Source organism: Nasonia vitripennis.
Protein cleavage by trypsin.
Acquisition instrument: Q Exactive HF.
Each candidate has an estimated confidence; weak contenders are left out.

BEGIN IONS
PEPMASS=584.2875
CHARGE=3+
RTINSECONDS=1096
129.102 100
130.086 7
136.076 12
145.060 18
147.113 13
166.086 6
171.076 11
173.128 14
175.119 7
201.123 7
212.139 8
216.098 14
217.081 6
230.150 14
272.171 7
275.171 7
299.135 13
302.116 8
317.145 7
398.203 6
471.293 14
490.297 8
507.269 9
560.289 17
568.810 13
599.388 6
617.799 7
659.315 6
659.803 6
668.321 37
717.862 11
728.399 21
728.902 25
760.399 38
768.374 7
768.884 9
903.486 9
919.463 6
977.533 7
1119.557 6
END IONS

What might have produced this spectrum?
{"SGATVTDSEGNEIKQSK": 0.99}

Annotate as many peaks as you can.
147.113 -> y1+; 490.297 -> y4+; 903.486 -> y8+; 1119.557 -> y10+; 560.289 -> y10++; 617.799 -> y11++; 668.321 -> y12++; 717.862 -> y13++; 768.374 -> y14++; 145.060 -> b2+; 216.098 -> b3+; 317.145 -> b4+; 129.102 -> y1-H2O+; 130.086 -> y1-NH3+; 659.315 -> y12-H2O++; 659.803 -> y12-NH3++; 299.135 -> b4-H2O+; 398.203 -> b5-H2O+
Apparently also in the isolation window: TKPGM(ox)LQSYQKPVGAK (3+), giving 230.150 -> b2+; 275.171 -> y3+; 471.293 -> y5+; 599.388 -> y6+; 977.533 -> y9+